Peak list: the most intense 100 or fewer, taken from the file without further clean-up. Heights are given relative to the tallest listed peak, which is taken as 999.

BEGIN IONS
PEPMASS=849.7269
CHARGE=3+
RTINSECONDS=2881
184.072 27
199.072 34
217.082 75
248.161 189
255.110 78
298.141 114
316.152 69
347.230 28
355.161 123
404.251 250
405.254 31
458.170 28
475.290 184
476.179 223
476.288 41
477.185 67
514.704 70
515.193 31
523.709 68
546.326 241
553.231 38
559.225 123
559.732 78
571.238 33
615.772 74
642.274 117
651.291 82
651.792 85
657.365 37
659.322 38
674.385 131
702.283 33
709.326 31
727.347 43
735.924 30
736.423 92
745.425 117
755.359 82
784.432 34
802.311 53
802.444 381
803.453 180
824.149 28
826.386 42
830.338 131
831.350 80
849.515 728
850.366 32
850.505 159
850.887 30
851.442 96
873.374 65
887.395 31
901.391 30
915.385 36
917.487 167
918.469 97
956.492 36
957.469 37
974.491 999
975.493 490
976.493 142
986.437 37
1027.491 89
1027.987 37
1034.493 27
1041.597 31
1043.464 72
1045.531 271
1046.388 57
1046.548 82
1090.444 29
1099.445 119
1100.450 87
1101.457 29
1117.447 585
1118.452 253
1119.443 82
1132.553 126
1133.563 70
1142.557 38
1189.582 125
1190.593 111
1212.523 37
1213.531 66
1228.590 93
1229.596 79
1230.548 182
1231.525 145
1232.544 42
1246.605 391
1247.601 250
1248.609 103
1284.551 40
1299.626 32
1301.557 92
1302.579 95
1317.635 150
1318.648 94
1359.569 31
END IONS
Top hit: N[Deamidated]TVC[Carbamidomethyl]PEQSEALAGGSAGDGAQAAGVTK (prob. 99%)
Modified residues: deamidation on N1 and carbamidomethylation on C4 | Chemical formula: C102H167N31O43S | Precursor mass error: +1.3 ppm | Explained intensity: 67% | Bond coverage: 20 of 26 | Organism: Homo sapiens | Residues the ladder does not order: N1-T2, P5-E6, S8-A10, G17-D18, T26-K27
Peak labels: 974.491 is y11; 1117.447 is b10; 975.493 is y11 isotope; 1246.605 is y15; 802.444 is y9; 1045.531 is y12; 1118.452 is b10 isotope; 1247.601 is y15 isotope; 404.251 is y4; 546.326 is y6; 476.179 is b4; 248.161 is y2; 475.290 is y5; 803.453 is y9 isotope; 1317.635 is y16; 976.493 is y11 2nd isotope; 674.385 is y7; 830.338 is b7; 1132.553 is y13; 1189.582 is y14; 355.161 is internal-PEQ; 1099.445 is b10-H2O; 642.274 is internal-PEQSEA; 745.425 is y8; 298.141 is b3-H2O; 1190.593 is y14 isotope; 1248.609 is y15 2nd isotope; 1318.648 is y16 isotope; 1228.590 is y15-H2O; 1027.491 is y23-H2O^2+; 1100.450 is b10-H2O isotope; 1229.596 is y15-H2O isotope; 217.082 is b2; 1133.563 is y13 isotope; 316.152 is b3; 477.185 is b4 isotope; 1284.551 is b12-NH3; 659.322 is y16^2+; 657.365 is y7-NH3; 1027.987 is y23-H2O^2+ isotope; 1212.523 is b11-H2O; 957.469 is y11-NH3; 784.432 is y9-H2O; 199.072 is b2-H2O; 571.238 is internal-PEQSE; 702.283 is b6; 1299.626 is y16-H2O; 515.193 is internal-C[Carbamidomethyl]PEQ; 405.254 is y4 isotope; 1101.457 is b10-H2O 2nd isotope; 347.230 is y3; 458.170 is b4-H2O

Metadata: Source species: Homo sapiens. Conditions of this sample: strain: U2OS; treatment: untreated; time: 0 h; extract: His10-SUMO-2 conjugate purification (denaturing). enzyme=trypsin. Precursor fragmentation: HCD.